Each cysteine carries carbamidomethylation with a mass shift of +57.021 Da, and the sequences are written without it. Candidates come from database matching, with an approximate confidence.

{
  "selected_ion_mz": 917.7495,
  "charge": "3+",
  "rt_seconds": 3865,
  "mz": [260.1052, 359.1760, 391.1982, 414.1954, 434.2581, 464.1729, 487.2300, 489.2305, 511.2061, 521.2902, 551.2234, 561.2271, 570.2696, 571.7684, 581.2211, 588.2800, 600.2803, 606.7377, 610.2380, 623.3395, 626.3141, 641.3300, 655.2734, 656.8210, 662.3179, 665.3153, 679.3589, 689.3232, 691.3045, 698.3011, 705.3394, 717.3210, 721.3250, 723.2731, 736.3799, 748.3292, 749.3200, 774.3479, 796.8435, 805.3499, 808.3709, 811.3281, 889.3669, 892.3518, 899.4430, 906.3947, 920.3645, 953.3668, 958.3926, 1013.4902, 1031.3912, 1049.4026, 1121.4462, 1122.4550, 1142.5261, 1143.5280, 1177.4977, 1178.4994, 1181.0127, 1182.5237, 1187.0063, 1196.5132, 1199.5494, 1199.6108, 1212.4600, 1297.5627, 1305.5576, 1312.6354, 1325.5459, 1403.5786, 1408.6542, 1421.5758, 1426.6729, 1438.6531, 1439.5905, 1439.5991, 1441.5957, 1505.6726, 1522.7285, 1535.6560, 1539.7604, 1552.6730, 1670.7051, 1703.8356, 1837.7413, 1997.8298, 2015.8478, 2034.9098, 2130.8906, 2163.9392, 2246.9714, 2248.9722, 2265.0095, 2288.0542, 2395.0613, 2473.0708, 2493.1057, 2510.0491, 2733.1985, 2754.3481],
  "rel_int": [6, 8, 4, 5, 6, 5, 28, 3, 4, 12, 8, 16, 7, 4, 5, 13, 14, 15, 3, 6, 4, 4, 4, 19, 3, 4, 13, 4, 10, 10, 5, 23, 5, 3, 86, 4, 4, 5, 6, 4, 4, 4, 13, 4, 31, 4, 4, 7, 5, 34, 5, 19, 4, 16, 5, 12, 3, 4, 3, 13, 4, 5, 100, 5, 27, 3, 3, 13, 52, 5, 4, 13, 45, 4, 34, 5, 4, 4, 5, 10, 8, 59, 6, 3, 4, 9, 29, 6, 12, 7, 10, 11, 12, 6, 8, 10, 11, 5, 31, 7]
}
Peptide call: VCVQTEGDCYINIGENYGGTSSVTK
Match confidence: 99%
Chemical formula: C114H179N31O44S2 | Precursor error: +3.7 ppm | Share of listed intensity explained: 70% | Cleavages seen: 19 of 24 | Order not shown by the fragments: V1-C2, G19-T20, S22-K25
Ions assigned:
434.2581 y4
521.2902 y5
679.3589 y7
736.3799 y8
899.4430 y9
1013.4902 y10
1142.5261 y11
571.7684 y11 2+
1199.5494 y12
600.2803 y12 2+
1312.6354 y13
656.8210 y13 2+
1426.6729 y14
1539.7604 y15
2034.9098 y19
2163.9392 y20
2265.0095 y21
260.1052 b2
359.1760 b3
487.2300 b4
588.2800 b5
717.3210 b6
774.3479 b7
889.3669 b8
1049.4026 b9
1212.4600 b10
1325.5459 b11
1439.5905 b12
1552.6730 b13
2015.8478 b17
1182.5237 y12-NH3
1408.6542 y14-H2O
1522.7285 y15-NH3
2246.9714 y21-H2O
570.2696 b5-H2O
1031.3912 b9-H2O
1421.5758 b12-H2O
1535.6560 b13-NH3
1997.8298 b17-H2O
689.3232 a6
391.1982 int YIN
414.1954 int NIGE
464.1729 int GENY
551.2234 int CYIN

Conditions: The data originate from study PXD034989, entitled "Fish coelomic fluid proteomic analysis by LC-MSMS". Enzymatic digestion was performed using trypsin. Run on timsTOF Pro.